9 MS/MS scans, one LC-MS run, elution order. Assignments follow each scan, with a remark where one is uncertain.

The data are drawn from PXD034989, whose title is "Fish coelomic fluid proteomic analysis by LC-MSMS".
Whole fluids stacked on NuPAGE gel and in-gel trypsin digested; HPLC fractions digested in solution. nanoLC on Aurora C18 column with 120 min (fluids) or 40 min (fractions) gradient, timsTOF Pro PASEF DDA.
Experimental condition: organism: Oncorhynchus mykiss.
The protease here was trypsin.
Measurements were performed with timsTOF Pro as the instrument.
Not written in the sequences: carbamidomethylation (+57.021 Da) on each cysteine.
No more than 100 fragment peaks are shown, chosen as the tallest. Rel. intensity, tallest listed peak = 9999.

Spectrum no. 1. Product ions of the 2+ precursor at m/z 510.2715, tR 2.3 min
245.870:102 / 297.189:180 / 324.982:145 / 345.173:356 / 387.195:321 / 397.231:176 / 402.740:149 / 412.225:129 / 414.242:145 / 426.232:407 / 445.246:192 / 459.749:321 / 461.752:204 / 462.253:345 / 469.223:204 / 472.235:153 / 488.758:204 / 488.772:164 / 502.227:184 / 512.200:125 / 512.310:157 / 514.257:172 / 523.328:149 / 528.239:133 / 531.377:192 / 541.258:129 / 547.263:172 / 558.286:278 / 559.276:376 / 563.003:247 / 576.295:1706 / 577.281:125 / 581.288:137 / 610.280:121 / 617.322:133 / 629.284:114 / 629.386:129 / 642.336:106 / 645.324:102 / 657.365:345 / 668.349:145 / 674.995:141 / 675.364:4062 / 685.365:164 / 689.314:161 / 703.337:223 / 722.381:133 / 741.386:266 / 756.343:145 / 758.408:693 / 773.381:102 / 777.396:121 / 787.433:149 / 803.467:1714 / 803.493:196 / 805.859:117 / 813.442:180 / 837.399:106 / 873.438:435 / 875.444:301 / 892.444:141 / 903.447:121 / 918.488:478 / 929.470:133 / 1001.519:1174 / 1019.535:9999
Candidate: TDKVNSIDK - very strong
Residues whose order the peaks leave open: none
Identified fragments: y4 at 462.253; y5 at 576.295; y6 at 675.364; y7 at 803.467; y8 at 918.488; y8(2+) at 459.749; b3 at 345.173; b5 at 558.286; b6 at 645.324; b7 at 758.408; b8 at 873.438; y5-17 at 559.276; y6-18 at 657.365; b4-18 at 426.232; b5-17 at 541.258; b7-17 at 741.386; a6 at 617.322; precursor at 1019.535

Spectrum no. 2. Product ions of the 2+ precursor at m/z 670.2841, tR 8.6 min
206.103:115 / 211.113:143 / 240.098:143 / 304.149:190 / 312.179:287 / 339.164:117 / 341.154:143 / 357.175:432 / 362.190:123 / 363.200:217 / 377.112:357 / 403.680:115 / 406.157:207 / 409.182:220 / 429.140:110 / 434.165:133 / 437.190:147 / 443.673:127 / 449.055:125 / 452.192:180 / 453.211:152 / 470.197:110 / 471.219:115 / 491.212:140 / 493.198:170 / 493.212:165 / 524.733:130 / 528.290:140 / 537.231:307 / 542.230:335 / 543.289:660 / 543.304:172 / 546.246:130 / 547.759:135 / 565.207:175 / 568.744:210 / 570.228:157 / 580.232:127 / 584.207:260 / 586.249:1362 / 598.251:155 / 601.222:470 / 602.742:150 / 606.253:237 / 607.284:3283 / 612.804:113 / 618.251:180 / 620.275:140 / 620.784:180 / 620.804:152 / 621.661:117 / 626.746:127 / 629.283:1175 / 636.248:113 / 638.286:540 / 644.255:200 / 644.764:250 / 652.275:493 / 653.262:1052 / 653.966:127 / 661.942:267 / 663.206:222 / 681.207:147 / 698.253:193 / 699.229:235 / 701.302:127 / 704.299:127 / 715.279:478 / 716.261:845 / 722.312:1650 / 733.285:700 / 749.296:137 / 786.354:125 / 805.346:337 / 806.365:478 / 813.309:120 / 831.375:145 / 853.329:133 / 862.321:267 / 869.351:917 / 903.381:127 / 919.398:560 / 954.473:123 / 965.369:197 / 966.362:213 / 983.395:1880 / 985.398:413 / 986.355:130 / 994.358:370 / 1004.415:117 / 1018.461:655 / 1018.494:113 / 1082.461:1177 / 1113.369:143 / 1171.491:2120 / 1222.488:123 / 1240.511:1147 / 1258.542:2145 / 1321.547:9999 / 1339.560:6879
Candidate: QEVNM[Oxidation]DPM[Oxidation]STR - very strong
Residues whose order the peaks leave open: P7-M8, S9-R11
Identified fragments: y3 at 363.200; y5 at 607.284; y5(2+) at 304.149; y6 at 722.312; y7 at 869.351; y8 at 983.395; y9 at 1082.461; y10(2+) at 606.253; b3 at 357.175; b4 at 471.219; b5 at 618.251; b6 at 733.285; y4-17 at 493.212; y5-64 at 543.289; y6-18 at 704.299; y7-64 at 805.346; y8-64 at 919.398; y8-18 at 965.369; y8-17 at 966.362; y9-64 at 1018.461; b2-18 at 240.098; b3-18 at 339.164; b4-18 at 453.211; b5-17 at 601.222; b6-18 at 715.279; b6-17 at 716.261; b7-17 at 813.309; precursor-64(2+) at 638.286; precursor at 1339.560; internal NM[Oxidation]D at 377.112

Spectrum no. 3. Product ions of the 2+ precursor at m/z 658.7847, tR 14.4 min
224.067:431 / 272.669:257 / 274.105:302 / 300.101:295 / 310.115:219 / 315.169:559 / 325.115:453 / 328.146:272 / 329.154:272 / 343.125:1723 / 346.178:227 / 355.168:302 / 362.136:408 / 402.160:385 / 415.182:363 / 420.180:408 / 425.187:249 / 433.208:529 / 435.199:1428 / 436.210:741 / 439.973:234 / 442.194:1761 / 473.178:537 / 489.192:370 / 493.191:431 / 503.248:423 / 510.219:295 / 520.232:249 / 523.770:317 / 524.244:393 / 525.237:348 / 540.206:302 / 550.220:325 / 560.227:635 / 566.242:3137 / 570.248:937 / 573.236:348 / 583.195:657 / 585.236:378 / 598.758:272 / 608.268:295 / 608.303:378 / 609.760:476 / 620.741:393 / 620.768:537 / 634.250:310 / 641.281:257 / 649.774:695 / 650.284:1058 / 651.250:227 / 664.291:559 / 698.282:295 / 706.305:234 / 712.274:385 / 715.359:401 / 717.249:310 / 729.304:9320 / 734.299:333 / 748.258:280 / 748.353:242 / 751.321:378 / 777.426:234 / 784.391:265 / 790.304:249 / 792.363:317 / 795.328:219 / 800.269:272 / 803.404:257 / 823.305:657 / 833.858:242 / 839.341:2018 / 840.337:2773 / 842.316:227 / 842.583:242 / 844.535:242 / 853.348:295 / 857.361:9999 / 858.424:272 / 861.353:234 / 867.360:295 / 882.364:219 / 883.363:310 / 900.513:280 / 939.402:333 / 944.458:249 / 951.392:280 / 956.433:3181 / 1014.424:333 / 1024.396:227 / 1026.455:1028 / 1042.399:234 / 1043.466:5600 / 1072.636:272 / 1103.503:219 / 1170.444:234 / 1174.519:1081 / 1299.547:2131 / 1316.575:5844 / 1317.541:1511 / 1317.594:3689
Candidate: SGESVQYMCQK - very strong
Residues whose order the peaks leave open: S1-E3
Identified fragments: y3 at 435.199; y4 at 566.242; y5 at 729.304; y6 at 857.361; y7 at 956.433; y8 at 1043.466; b3 at 274.105; b7 at 751.321; b8 at 882.364; b9 at 1042.399; b10 at 1170.444; y5-17 at 712.274; y6-17 at 840.337; y7-17 at 939.402; y8-17 at 1026.455; b4-18 at 343.125; b5-18 at 442.194; b6-18 at 570.248; b7-17 at 734.299; b9-18 at 1024.396; precursor-18(2+) at 649.774; internal QYMC at 583.195

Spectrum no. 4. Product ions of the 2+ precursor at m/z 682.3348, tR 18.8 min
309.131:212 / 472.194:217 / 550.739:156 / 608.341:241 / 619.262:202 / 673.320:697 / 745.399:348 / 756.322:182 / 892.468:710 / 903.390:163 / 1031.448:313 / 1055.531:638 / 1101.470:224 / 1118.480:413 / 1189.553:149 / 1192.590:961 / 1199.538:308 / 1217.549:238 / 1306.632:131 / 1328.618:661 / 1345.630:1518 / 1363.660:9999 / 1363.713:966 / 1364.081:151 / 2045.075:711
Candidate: GNHYFHFQSVK - very strong
Residues whose order the peaks leave open: none
Identified fragments: y5 at 608.341; y6 at 745.399; y7 at 892.468; y8 at 1055.531; y9 at 1192.590; y10 at 1306.632; b3 at 309.131; b4 at 472.194; b5 at 619.262; b6 at 756.322; b7 at 903.390; b8 at 1031.448; b9 at 1118.480; b10 at 1217.549; b9-18(2+) at 550.739; b10-18 at 1199.538; a10 at 1189.553; precursor-18(2+) at 673.320; precursor at 1363.660

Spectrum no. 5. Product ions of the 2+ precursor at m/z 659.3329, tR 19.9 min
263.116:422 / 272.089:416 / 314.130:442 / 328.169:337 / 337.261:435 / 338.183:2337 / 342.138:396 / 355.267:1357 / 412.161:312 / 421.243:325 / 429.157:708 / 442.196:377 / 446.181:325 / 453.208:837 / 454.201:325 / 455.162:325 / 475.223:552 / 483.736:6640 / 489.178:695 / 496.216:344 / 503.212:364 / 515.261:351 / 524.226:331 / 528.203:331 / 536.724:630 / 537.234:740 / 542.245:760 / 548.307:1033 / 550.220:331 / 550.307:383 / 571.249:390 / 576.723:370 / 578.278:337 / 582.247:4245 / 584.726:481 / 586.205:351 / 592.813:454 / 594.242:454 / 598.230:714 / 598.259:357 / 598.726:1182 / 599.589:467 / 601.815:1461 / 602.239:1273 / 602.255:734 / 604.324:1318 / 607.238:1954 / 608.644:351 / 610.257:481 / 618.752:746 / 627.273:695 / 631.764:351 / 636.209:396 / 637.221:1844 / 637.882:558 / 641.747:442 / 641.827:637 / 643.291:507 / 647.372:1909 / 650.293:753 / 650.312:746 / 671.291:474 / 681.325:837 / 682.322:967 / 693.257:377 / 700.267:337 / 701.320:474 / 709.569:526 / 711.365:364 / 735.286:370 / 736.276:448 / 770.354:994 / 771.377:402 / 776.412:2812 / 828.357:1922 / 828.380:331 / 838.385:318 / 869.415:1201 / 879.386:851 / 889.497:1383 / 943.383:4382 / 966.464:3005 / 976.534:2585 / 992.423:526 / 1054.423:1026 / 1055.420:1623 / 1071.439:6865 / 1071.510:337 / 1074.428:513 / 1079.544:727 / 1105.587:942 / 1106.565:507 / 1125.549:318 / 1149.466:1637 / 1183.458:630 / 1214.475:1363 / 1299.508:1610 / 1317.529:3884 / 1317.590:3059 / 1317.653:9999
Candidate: DPESLEVQTTAK - strong
Residues whose order the peaks leave open: P2-E3, Q8-K12
Identified fragments: y5 at 548.307; y6 at 647.372; y7 at 776.412; y8 at 889.497; y9 at 976.534; y11(2+) at 601.815; b4 at 429.157; b5 at 542.245; b6 at 671.291; b7 at 770.354; y11-18(2+) at 592.813; a3 at 314.130; a6 at 643.291; precursor at 1317.653
Another precursor seems to contribute: NMQDM[Oxidation]VEDYR (2+), giving y2 at 338.183; y3 at 453.208; b4 at 489.178; y4 at 582.247; b5 at 636.209; y6 at 828.357; y7 at 943.383; y8 at 1071.439

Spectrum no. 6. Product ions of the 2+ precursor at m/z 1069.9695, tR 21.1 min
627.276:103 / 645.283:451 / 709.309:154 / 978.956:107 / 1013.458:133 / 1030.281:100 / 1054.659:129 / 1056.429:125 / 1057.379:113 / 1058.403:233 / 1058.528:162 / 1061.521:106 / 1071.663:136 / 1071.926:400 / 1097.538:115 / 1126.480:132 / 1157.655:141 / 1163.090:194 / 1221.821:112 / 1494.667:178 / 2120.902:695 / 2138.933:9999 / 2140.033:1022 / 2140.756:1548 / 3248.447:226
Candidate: DGGGLTGSPDGVSAGTTDGTDSSK - weak
Identified fragments: y7 at 709.309; y12 at 1126.480; y16 at 1494.667; b8 at 645.283; b12 at 1013.458; b8-18 at 627.276; precursor at 2138.933

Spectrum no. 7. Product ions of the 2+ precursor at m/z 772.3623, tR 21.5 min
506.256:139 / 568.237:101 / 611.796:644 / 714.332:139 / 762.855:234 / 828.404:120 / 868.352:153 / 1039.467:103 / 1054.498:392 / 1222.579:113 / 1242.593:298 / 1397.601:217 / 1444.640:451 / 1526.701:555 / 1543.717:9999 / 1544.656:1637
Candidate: VSDEHYHLGPFDK - strong
Residues whose order the peaks leave open: S2-D3, E4-H5, Y6-H7, L8-G9, P10-D12
Identified fragments: y4 at 506.256; y10 at 1242.593; y12 at 1444.640; b5 at 568.237; b7 at 868.352; b12 at 1397.601; precursor at 1543.717

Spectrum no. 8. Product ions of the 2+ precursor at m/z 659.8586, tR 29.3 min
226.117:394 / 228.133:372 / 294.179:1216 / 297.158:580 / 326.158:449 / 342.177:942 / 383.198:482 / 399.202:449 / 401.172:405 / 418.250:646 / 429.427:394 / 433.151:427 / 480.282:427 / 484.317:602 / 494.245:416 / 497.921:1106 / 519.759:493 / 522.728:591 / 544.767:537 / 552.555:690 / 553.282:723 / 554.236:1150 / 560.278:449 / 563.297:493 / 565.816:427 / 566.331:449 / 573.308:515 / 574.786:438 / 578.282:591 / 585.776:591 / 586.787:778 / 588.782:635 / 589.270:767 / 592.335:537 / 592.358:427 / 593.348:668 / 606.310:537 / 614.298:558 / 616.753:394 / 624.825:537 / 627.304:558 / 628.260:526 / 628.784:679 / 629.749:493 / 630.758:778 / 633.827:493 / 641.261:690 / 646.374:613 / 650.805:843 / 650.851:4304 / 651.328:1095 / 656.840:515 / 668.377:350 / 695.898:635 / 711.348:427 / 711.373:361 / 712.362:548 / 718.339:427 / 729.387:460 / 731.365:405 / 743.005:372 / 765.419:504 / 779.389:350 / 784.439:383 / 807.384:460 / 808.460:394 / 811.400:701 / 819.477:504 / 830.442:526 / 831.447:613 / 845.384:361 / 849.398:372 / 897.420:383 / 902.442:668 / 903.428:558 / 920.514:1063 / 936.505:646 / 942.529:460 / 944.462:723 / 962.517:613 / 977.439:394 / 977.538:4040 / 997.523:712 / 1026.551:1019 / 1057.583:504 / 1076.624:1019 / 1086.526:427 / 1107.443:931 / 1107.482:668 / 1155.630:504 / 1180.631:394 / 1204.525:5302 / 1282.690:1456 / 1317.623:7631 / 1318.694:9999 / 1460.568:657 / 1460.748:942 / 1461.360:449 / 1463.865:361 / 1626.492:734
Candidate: QNVGTNLNLAFK - very strong
Residues whose order the peaks leave open: Q1-N2, N8-A10, F11-K12
Identified fragments: y2 at 294.179; y5 at 592.335; y7 at 819.477; y8 at 920.514; y9 at 977.538; y10 at 1076.624; b3 at 342.177; b4 at 399.202; b6 at 614.298; b9-18 at 936.505; precursor-18(2+) at 650.851

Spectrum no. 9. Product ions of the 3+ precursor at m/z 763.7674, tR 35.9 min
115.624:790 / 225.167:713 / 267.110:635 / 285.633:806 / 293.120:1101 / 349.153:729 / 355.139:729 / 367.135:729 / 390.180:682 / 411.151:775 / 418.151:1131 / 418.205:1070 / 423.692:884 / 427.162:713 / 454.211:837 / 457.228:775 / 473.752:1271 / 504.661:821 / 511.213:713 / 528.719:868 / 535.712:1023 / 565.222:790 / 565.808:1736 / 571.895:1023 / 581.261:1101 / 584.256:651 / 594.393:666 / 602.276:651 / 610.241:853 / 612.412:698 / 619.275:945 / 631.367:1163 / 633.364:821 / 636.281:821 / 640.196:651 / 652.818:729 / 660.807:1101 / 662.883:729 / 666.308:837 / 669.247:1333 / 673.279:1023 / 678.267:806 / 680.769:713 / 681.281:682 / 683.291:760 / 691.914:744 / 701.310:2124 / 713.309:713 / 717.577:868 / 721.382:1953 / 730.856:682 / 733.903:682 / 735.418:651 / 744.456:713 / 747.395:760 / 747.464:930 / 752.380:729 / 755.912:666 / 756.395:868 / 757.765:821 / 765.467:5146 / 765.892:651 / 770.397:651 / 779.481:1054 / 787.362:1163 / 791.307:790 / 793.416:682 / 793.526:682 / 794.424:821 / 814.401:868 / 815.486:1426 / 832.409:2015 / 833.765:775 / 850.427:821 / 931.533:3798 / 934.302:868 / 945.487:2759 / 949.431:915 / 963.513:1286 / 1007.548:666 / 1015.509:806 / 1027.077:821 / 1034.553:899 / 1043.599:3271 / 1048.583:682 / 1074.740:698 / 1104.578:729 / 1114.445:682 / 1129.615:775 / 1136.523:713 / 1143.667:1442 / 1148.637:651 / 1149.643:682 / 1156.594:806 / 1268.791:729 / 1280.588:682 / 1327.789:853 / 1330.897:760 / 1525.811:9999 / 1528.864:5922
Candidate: EYELTTIIIAVIDAIEELIK - strong
Residues whose order the peaks leave open: E1-T5, T6-I7, I9-V11, I12-D13, E16-K20
Identified fragments: y5 at 631.367; y6 at 744.456; y7 at 815.486; y9 at 1043.599; b5 at 636.281; b7 at 850.427; b8 at 963.513; b7-18 at 832.409; b8-18 at 945.487; b10-18 at 1129.615; precursor-18(3+) at 757.765